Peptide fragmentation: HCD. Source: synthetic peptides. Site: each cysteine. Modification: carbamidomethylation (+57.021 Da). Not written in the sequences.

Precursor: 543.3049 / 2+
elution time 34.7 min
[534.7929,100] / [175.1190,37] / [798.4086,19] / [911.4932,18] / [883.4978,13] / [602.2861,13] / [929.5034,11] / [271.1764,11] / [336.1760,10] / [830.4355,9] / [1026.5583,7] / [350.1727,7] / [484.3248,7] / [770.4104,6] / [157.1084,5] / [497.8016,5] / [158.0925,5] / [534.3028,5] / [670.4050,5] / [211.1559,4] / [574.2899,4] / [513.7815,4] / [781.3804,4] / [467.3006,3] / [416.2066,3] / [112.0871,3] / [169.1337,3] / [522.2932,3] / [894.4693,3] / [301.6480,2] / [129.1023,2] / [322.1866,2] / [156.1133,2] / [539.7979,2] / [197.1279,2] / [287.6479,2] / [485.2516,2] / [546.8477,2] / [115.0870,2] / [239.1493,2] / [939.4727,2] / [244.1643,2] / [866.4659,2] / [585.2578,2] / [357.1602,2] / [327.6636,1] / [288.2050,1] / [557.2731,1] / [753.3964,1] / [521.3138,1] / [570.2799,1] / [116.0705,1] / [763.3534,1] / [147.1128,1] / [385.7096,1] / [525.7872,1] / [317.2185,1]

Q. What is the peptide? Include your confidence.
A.
- RVCWPVLR, very high

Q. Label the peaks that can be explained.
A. 112.0871 is imm. R-NH3; 157.1084 is y1-H2O; 158.0925 is y1-NH3; 169.1337 is int PV-CO; 175.1190 is y1; 197.1279 is int PV; 239.1493 is b2-NH3; 271.1764 is y2-NH3; 288.2050 is y2; 301.6480 is b4^2+; 350.1727 is b5^2+; 416.2066 is b3; 467.3006 is y4-NH3; 484.3248 is y4; 534.3028 is p-H2O^2+; 534.7929 is p-NH3^2+; 574.2899 is a4; 585.2578 is b4-NH3; 602.2861 is b4; 670.4050 is y5; 770.4104 is a6; 781.3804 is b6-NH3; 798.4086 is b6; 830.4355 is y6; 883.4978 is a7; 894.4693 is b7-NH3; 911.4932 is b7; 929.5034 is y7

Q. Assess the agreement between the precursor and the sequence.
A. A theoretical m/z of 543.3055 puts the error at -1.1 ppm.

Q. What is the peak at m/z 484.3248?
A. The ion observed at m/z 484.3248 is y4. It represents the last 4 residues (PVLR), charge 1+.

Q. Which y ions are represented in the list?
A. y1, y2, y4, y5, y6 and y7.

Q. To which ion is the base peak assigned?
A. Peak at m/z 534.7929, assigned p-NH3^2+: the whole peptide after loss of ammonia.